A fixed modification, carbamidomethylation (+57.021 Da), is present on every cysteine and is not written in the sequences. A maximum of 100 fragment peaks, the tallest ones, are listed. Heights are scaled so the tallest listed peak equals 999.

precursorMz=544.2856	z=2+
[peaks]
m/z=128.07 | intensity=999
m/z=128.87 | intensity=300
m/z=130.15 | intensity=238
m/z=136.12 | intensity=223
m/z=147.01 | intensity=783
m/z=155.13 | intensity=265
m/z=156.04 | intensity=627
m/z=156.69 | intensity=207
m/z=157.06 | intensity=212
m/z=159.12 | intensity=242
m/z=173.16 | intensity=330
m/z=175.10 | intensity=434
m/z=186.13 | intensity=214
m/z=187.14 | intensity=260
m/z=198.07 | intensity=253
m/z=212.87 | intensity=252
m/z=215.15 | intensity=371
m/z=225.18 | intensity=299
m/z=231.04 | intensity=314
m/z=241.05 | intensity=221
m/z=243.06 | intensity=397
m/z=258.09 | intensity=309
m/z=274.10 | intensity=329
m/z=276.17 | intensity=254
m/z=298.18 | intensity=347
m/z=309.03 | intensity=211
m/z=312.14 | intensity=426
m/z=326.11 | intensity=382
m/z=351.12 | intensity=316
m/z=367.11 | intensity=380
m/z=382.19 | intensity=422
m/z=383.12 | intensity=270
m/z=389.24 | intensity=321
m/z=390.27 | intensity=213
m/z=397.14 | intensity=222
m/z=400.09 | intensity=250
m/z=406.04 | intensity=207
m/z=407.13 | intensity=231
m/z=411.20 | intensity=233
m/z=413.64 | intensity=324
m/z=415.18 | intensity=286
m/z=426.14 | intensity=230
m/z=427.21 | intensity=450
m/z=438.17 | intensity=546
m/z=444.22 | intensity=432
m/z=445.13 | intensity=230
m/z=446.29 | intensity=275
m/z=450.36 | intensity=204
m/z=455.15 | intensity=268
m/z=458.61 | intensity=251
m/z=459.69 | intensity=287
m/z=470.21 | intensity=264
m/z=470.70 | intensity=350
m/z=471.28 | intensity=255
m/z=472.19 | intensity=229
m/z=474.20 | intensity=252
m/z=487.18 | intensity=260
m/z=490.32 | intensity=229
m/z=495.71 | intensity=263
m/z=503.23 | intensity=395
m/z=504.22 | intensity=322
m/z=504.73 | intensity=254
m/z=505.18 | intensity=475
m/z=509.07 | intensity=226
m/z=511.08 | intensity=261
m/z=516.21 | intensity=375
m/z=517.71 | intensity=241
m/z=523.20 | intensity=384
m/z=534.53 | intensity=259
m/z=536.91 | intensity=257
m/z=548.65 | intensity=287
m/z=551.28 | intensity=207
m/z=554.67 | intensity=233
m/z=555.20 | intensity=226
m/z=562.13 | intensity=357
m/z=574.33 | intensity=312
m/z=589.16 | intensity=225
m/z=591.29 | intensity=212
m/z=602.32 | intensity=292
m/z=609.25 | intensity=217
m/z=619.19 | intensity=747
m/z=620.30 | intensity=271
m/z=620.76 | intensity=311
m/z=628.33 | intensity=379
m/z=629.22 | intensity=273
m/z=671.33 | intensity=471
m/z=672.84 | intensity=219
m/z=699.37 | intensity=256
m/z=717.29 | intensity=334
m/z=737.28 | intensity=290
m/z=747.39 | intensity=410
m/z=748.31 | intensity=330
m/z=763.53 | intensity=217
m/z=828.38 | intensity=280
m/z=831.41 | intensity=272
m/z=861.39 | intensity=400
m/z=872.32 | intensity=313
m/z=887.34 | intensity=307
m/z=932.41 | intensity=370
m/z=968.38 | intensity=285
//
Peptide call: [Acetyl]-IANQETIEK
ID confidence: high, 99%
Next best: none found
Modified residues: acetylation on the N-terminus; Monoisotopic mass: 1086.5557 Da; Source protein: Cupin 2, conserved barrel (Tery_2073, Q113L0); Precursor neutral mass: 1086.557 Da
Matched peaks: a1 = 128.07, y1 = 147.01, b1 = 156.04, y2 = 276.17, y3 = 389.24, y4 = 490.32, y5 = 619.19, y5 isotope = 620.30, b6 = 699.37, y6 = 747.39, y7 = 861.39, y8 = 932.41

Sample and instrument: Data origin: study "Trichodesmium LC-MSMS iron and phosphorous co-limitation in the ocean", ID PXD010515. Biological source: Trichodesmium erythraeum IMS101. Experimental condition: strain: IMS101. Proteolysis was carried out with trypsin. Instrument = Orbitrap Fusion. MS2 resolution: low (0.5 m/z tolerance).